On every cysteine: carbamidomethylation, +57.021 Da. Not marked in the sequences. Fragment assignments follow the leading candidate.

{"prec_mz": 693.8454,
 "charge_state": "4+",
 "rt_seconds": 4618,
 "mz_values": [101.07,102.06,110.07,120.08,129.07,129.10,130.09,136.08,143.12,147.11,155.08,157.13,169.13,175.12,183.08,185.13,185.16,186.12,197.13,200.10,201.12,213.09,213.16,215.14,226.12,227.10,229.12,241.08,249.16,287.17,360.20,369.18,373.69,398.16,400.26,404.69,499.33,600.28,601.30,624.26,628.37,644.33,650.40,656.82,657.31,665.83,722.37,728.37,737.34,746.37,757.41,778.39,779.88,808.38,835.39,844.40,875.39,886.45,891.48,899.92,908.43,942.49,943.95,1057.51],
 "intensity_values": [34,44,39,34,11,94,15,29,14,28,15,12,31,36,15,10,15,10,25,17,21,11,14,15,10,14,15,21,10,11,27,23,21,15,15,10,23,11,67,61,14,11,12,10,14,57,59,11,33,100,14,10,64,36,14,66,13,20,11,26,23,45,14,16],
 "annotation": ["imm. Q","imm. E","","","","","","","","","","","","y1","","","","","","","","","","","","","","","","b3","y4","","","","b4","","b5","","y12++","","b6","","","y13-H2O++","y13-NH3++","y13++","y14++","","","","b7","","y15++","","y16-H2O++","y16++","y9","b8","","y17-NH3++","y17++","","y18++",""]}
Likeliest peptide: TGKIVEEEAQEDLEGLRGSQNEGAGR
Estimated probability: 90%
PTMs: none
Molecular formula: C112H186N36O46
Calculated monoisotopic mass: 2771.3322 Da
Precursor error: +7.3 ppm
Intensity explained: 41%
Backbone bonds with an ion: 15 of 25
Source protein: Apolipoprotein B receptor (APOBR, Q0VD83)
Protein positions: 55-80
Observed mass: 2771.352 Da

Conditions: Taxonomy: Homo sapiens. Experimental condition: material: peripheral blood mononuclear cells; treatment: inflammatory stimulation plus dexamethasone; extract: cytoplasmic proteins. The proteins were cleaved with trypsin. Fragmentation by HCD.